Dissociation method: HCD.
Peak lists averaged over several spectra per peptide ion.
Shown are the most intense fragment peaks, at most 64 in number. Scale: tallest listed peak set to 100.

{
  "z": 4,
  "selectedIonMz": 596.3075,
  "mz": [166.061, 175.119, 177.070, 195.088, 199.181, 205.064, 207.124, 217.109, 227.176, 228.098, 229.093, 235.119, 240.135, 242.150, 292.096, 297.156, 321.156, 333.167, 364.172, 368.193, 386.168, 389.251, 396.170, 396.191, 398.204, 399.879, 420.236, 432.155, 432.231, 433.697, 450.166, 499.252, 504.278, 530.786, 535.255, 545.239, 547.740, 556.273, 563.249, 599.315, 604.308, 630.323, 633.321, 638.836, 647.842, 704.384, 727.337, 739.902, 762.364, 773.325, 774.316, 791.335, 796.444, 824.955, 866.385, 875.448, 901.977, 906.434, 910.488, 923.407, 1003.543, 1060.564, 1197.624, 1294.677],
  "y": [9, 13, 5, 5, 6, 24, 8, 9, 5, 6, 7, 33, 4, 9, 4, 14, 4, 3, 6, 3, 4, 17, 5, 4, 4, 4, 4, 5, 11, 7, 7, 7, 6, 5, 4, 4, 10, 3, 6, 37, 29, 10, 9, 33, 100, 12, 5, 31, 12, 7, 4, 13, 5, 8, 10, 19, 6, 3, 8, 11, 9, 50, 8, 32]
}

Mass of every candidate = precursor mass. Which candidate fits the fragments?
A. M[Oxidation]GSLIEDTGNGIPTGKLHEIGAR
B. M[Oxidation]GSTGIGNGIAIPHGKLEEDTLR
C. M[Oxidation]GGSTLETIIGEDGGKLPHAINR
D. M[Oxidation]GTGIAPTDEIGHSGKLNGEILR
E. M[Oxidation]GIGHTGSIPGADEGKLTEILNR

Selected: B, M[Oxidation]GSTGIGNGIAIPHGKLEEDTLR. Matches (b and y ions) = 4 for A, 25 for B, 6 for C, 3 for D and 2 for E.

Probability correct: 99%
Annotated peaks: {"647.842": "y11^2", "1060.564": "y9", "599.315": "y10^2", "638.836": "y11-H2O^2", "235.119": "internal PH", "1294.677": "y11", "739.902": "y13^2", "205.064": "b2", "875.448": "y7", "389.251": "y3", "175.119": "y1", "791.335": "b9", "704.384": "y12^2", "762.364": "y6", "432.231": "y11^3", "242.150": "internal GIA", "1003.543": "y8", "633.321": "y5", "824.955": "y15^2", "1197.624": "y10", "910.488": "y17^2", "207.124": "internal PH-CO", "450.166": "b5", "229.093": "internal GNG", "499.252": "b6-CH4SO", "773.325": "b9-H2O", "504.278": "y4", "563.249": "b6", "228.098": "b3-CH4SO", "901.977": "y17-NH3^2", "530.786": "y9^2", "177.070": "a2", "432.155": "b5-H2O", "727.337": "b9-CH4SO", "796.444": "y14^2", "195.088": "internal HG", "545.239": "b6-H2O", "292.096": "b3", "386.168": "b5-CH4SO", "774.316": "b9-NH3", "420.236": "internal PHGK", "535.255": "a6", "399.879": "y10^3", "556.273": "b7-CH4SO"}